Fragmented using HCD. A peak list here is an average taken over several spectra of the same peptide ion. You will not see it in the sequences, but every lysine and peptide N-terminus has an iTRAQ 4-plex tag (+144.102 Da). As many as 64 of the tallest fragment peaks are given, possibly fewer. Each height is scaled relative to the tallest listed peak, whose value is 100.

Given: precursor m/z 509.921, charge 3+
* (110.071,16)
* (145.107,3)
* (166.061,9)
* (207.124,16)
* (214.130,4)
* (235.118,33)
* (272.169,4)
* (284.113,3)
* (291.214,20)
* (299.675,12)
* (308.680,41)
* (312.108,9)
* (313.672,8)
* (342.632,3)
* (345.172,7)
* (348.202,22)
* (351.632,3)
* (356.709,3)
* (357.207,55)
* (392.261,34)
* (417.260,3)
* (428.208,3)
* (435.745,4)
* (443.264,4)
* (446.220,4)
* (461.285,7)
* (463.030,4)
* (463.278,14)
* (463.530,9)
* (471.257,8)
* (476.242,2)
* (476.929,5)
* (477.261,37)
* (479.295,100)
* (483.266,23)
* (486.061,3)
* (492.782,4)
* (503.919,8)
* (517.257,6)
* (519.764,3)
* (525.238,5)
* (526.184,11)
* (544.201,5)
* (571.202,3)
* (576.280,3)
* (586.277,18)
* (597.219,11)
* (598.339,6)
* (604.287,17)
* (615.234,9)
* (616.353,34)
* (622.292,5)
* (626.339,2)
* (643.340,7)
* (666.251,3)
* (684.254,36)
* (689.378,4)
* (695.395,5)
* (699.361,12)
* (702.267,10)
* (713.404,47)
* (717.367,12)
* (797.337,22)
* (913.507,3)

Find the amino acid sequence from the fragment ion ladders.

Precursor at m/z 509.921 and 3+, hence neutral mass 1526.741 Da.

In the y series, reading runs from the C-terminus and begins at water plus a proton (19.018):
y1 291.214: +272.196 = K(+144.10)
y2 392.261: +101.047 = T
y3 479.295: +87.034 = S
y4 616.353: +137.058 = H
y5 713.404: +97.051 = P
The gap from the last y ion to the whole peptide (MH+) is 814.34, which corresponds to a gap of unknown composition

For the b series, read from the N-terminus and start from a proton (1.007):
b1 312.108: +311.101 = S(+79.97) with the terminal +144.10
b3 544.201: +232.093 = tentatively M + T, order unknown
b4 615.234: +71.033 = A
b5 702.267: +87.033 = S

b 702.267 plus y 713.404 differs from the neutral mass plus two protons by 113.08 = L/I

Partial sequence: S[Phospho](232.093 Da)ASLPHSTK. L = Leu or Ile.

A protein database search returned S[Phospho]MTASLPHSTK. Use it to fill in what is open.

232.093 Da is MT, whose residues add up to 232.088.
Total: 1526.741 Da calculated, 1526.741 Da from the precursor.

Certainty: almost certain, 99%
Annotation:
| m/z | ion |
|---|---|
| 479.295 | y3 |
| 357.207 | y5++ |
| 713.404 | y5 |
| 308.680 | y4++ |
| 477.261 | prec-H3PO4+++ |
| 684.254 | b5-H2O |
| 616.353 | y4 |
| 392.261 | y2 |
| 235.118 | internal PH |
| 348.202 | y5-H2O++ |
| 797.337 | b6-H2O |
| 291.214 | y1 |
| 604.287 | b5-H3PO4 |
| 110.071 | imm H |
| 207.124 | internal PH-CO |
| 717.367 | b6-H3PO4 |
| 299.675 | y4-H2O++ |
| 597.219 | b4-H2O |
| 526.184 | b3-H2O |
| 702.267 | b5 |
| 615.234 | b4 |
| 312.108 | b1 |
| 503.919 | prec-H2O+++ |
| 345.172 | b2-H3PO4 |
| 461.285 | y3-H2O |
| 598.339 | y4-H2O |
| 517.257 | b4-H3PO4 |
| 695.395 | y5-H2O |
| 544.201 | b3 |
| 525.238 | b8++ |
| 492.782 | y8++ |
| 446.220 | b3-H3PO4 |
| 145.107 | tag ion |
| 519.764 | b9-H3PO4++ |
| 284.113 | a1 |
| 476.242 | b8-H3PO4++ |